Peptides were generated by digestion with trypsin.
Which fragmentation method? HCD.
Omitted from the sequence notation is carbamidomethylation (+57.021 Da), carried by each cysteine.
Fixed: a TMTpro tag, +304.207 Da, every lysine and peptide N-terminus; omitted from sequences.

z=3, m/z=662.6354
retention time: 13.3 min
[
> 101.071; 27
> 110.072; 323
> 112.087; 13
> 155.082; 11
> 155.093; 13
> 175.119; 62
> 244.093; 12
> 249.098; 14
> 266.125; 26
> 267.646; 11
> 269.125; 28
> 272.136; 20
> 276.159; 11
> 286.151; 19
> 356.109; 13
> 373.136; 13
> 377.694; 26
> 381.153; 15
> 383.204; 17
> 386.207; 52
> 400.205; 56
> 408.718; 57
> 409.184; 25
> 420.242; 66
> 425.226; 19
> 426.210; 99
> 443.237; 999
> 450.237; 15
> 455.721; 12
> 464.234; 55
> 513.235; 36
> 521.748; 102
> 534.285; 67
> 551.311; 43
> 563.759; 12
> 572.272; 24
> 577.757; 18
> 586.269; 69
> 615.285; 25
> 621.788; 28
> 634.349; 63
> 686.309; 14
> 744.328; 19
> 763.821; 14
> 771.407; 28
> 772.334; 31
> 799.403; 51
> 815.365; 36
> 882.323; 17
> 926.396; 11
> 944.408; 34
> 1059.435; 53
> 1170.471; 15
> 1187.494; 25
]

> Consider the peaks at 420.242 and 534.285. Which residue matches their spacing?
The residue matching the gap of 114.043 is asparagine (N), residue mass 114.043.

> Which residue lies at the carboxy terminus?
R, that is, arginine.

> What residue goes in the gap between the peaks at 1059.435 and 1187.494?
Measured gap 128.059 versus residue mass 128.059: a match to glutamine (Q).

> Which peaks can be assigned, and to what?
y(1) +R: 175.119
y(4) +PGN: 443.237
y(6) +GD: 615.285
y(7) +E: 744.328
y(8) +A: 815.365
y(9) +E: 944.408
y(10) +D: 1059.435
y(11) +Q: 1187.494
b(1) +D: 420.242
b(2) +N: 534.285
b(4) +QH: 799.403
b(4)++: 400.205
b(5)++ +Q: 464.234
b(6)++ +D: 521.748
b(7)++ +E: 586.269
b(8)++ +A: 621.788
b(9)++ +E: 686.309
b(11)++ +GD: 772.334
y(2)-NH3: 272.136
y(4)-H2O: 425.226
y(4)-NH3: 426.210
y(9)-H2O: 926.396
y(11)-NH3: 1170.471
b(5)-NH3++: 455.721
b(6)-NH3++: 513.235
b(7)-NH3++: 577.757
b(11)-NH3++: 763.821
a(3): 634.349
a(4): 771.407
internal PG: 155.082
internal QD: 244.093
internal QH: 266.125
internal PGN: 269.125
internal QDE: 373.136
internal HQD: 381.153
imm Q: 101.071
imm H: 110.072
imm R-NH3: 112.087

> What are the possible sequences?
#1 DNQHQDEAEGDPGNR, 0.99

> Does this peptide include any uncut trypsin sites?
Zero.